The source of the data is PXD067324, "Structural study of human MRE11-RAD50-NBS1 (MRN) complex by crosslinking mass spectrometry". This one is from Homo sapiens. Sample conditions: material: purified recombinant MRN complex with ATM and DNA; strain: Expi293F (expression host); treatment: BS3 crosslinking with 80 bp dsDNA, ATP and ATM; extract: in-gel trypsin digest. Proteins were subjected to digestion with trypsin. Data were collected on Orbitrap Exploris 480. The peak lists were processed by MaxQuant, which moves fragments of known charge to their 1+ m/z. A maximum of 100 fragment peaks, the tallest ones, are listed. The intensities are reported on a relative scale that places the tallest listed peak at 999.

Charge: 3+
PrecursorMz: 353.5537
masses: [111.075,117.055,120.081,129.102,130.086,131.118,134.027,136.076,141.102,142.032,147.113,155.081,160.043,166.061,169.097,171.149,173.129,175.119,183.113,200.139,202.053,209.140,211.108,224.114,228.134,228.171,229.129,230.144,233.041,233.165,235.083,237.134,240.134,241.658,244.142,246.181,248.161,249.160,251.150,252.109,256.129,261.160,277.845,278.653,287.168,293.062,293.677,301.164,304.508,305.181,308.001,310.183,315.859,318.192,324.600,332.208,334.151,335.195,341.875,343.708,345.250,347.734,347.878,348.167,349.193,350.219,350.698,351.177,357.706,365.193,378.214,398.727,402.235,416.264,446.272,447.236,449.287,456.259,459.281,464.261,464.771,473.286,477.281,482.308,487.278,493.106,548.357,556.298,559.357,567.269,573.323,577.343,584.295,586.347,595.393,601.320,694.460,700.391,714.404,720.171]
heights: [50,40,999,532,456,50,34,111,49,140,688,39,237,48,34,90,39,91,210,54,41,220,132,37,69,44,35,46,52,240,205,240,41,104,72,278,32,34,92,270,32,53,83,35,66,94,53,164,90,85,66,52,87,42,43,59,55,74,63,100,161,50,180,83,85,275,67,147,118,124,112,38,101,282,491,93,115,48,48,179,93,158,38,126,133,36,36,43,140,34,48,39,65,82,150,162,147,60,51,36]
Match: LNHVLHVVK (confident)
Calculated mass: 1057.6396 Da | Error: -0.4 ppm | Intensity explained: 44% | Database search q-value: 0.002 | Order not shown by the fragments: none
Assigned peaks: y1+ (147.11) | y1-H2O+ (129.10) | y1-NH3+ (130.09) | y7++ (416.26) | y2+ (246.18) | int. HVL (350.22) | prec-NH3+++ (347.88) | b4+ (464.26) | y3+ (345.25) | y8++ (473.29) | y5+ (595.39) | int. NHV (351.18) | y6+ (694.46) | int. HVLH (487.28) | b2-NH3+ (211.11) | y4+ (482.31) | b3+ (365.19) | b6++ (357.71) | int. VLHV (449.29) | y4++ (241.66) | b4-NH3+ (447.24) | y8-NH3++ (464.77) | y8+++ (315.86) | b6-NH3++ (349.19) | b3-NH3+ (348.17) | y7+++ (277.85) | b2+ (228.13) | a2+ (200.14) | b6+ (714.40) | y6++ (347.73) | y2-H2O+ (228.17) | y3++ (173.13) | b5+ (577.34) | b7-NH3++ (398.73)